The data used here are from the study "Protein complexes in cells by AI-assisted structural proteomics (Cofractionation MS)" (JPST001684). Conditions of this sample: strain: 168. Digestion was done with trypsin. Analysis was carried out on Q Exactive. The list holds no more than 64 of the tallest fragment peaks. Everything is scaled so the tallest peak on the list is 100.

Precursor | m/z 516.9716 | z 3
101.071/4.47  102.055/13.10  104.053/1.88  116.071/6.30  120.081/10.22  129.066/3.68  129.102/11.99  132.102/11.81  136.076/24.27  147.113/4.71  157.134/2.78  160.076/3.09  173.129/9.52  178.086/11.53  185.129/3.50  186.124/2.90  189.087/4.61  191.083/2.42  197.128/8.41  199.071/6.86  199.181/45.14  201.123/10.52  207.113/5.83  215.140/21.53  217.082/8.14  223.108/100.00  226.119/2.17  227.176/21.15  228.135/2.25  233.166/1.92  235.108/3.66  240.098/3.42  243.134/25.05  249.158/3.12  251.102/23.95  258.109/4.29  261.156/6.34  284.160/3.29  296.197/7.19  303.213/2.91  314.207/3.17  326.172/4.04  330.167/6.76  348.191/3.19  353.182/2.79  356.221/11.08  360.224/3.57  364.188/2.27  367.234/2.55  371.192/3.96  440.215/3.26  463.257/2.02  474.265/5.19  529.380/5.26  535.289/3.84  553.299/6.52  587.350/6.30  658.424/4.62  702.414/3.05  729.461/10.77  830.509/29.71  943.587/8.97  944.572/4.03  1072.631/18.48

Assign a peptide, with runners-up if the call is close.
SYLIEITAEILRK - 0.99

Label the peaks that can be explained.
223.11 → a2
830.51 → y7
136.08 → imm Y
251.10 → b2
1072.63 → y9
102.06 → imm E
129.10 → y1-18
356.22 → LIE internal
729.46 → y6
943.59 → y8
529.38 → y4
147.11 → y1
658.42 → y5
303.21 → y2
364.19 → b3

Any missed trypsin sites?
1: after R12.

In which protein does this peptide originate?
6-phosphogluconate dehydrogenase, NAD(+)-dependent, decarboxylating (gntZ, P12013), residues 227 to 239.